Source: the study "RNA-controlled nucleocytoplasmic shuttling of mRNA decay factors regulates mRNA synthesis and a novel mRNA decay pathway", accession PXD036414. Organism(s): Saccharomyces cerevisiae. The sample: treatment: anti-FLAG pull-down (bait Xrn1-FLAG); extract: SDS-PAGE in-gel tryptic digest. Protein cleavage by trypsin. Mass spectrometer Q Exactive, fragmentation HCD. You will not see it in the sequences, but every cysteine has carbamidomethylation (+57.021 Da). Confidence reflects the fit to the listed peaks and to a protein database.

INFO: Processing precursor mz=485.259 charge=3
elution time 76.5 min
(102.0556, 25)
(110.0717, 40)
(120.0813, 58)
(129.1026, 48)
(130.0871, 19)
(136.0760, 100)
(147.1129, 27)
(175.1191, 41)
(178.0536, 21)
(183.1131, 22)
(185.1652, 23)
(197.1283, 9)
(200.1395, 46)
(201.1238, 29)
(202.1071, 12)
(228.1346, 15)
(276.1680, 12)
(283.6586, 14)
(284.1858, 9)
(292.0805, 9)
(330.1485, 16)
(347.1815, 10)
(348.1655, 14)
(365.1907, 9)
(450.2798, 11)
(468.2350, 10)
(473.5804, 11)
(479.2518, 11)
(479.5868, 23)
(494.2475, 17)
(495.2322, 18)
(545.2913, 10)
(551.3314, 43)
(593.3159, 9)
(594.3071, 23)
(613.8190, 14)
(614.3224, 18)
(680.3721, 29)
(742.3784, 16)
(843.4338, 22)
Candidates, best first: {"QVHFVYETFRK": "99%"}
Bond coverage: 7 of 10
Observed mass: 1452.755 Da
Peak annotations:
* 102.0556 = Imm-E
* 110.0717 = Imm-H
* 120.0813 = Imm-F
* 129.1026 = y1-H2O
* 130.0871 = y1-NH3
* 136.0760 = Imm-Y
* 147.1129 = y1
* 200.1395 = a2
* 228.1346 = b2
* 276.1680 = y4++
* 347.1815 = b3-H2O
* 348.1655 = b3-NH3
* 365.1907 = b3
* 450.2798 = y3
* 479.2518 = parent-H2O+++
* 479.5868 = parent-NH3+++
* 494.2475 = b4-H2O
* 495.2322 = b4-NH3
* 545.2913 = y8++
* 551.3314 = y4
* 593.3159 = b5-H2O
* 594.3071 = b5-NH3
* 613.8190 = y9++
* 614.3224 = y9++ isotope
* 680.3721 = y5
* 843.4338 = y6